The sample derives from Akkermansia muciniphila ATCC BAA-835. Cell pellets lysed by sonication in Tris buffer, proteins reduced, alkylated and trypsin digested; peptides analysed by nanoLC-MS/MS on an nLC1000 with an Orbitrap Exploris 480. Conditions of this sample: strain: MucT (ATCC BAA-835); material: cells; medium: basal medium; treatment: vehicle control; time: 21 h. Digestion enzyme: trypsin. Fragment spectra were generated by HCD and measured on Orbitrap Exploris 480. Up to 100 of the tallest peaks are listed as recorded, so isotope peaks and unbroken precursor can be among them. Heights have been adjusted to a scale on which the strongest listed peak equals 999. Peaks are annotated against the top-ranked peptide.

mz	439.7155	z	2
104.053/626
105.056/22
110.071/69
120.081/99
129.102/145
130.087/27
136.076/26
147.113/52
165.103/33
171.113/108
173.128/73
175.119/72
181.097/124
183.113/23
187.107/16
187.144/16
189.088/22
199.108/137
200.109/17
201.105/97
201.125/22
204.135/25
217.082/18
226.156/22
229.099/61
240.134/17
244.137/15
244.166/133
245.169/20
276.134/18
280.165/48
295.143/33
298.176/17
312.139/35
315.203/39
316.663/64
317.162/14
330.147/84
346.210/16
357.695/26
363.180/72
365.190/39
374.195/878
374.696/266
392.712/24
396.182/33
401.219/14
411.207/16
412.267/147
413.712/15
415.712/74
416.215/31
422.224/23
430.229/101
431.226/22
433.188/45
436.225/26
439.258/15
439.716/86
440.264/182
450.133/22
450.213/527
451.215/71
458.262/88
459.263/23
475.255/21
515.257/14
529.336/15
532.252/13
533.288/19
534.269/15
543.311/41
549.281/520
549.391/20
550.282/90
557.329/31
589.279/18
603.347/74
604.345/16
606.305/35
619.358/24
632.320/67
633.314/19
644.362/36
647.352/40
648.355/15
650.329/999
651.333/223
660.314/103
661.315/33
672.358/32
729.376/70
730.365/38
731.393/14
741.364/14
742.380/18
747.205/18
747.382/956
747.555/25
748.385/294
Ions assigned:
175.119  y1+
363.180  y3+
450.213  y4+
549.281  y5+
650.329  y6+
747.382  y7+
374.195  y7++
229.099  b2+
330.147  b3+
433.188  y4-NH3+
532.252  y5-NH3+
632.320  y6-H2O+
316.663  y6-H2O++
729.376  y7-H2O+
365.190  y7-H2O++
312.139  b3-H2O+
411.207  b4-H2O+
201.105  a2+
439.716  precursor++
171.113  int(PT-CO)
173.128  int(TV-CO)
181.097  int(PT-H2O)
183.113  int(TV-H2O)
187.107  int(VS)
199.108  int(PT)
201.125  int(TV)
280.165  int(PTV-H2O)
298.176  int(PTV)
104.053  imm. M
105.056  imm. M 13C
317.162  y6-H2O++ 13C
374.696  y7++ 13C
451.215  y4+ 13C
550.282  y5+ 13C
651.333  y6+ 13C
748.385  y7+ 13C
Potential peptides: {"MPTVSGMR": 0.99}
Chemical formula: C35H63N11O11S2
Matched intensity: 74%
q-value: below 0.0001
Protein match: Glutamine--tRNA ligase (glnS, B2UNE7)
Location: 292-299
Taxon: Akkermansia muciniphila
Neutral mass: 877.416 Da
Order taken from the database: G6-M7
Apparently also in the isolation window: KITDVDTLDAPK, charge 3, m/z 439.24; its peaks: y1+ 147.113, y2+ 244.166, y3+ 315.203, y4+ 430.229, b4+ 458.262, y5+ 543.311, b5+ 557.329, y6+ 644.362, b6+ 672.358